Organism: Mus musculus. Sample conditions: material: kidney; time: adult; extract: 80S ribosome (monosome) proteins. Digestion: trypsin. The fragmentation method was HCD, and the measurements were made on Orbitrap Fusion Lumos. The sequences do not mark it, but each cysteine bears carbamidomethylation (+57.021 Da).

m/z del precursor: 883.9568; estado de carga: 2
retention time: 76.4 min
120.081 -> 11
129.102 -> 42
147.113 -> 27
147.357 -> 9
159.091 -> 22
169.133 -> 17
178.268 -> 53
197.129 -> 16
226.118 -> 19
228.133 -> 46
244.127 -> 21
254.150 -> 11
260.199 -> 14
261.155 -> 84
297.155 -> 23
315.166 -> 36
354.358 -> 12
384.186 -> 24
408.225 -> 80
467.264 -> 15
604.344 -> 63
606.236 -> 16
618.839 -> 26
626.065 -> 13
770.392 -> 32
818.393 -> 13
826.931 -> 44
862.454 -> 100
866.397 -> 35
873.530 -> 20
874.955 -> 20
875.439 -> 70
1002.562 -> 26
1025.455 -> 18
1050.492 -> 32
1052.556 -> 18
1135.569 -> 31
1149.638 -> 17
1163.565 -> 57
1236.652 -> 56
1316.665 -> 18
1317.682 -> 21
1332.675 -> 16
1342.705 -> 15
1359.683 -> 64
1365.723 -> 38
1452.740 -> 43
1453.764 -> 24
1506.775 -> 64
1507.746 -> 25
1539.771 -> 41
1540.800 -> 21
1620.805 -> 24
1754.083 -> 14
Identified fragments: 120.081 imm F | 129.102 y1-H2O | 147.113 y1 | 169.133 internal PV-CO | 197.129 internal PV | 228.133 b2 | 244.127 y2-NH3 | 261.155 y2 | 297.155 b3-H2O | 315.166 b3 | 384.186 b4-H2O | 408.225 y3 | 604.344 y5 | 618.839 y10^2 | 770.392 y13^2 | 826.931 y14^2 | 873.530 y7 | 874.955 parent-H2O^2 | 875.439 parent-NH3^2 | 1002.562 y8 | 1050.492 b9 | 1135.569 a10 | 1149.638 y9 | 1163.565 b10 | 1236.652 y10 | 1359.683 b12 | 1365.723 y11 | 1452.740 y12 | 1506.775 b13 | 1539.771 y13 | 1620.805 b14
Match: [Carbamyl]-ALSSESFERLPVFNK
Reliability: very likely, 85%
Close rivals: something unlisted [long shot, 15%]
PTMs: carbamylation on the N-terminus | Chemical formula: C79H123N21O25 | Mass error: -0.5 ppm | Share of listed intensity explained: 70% | Backbone bonds with an ion: 13 of 14 | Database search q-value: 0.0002 | Measured neutral mass: 1765.899 Da | Order not fixed by the main ion series: P11-V12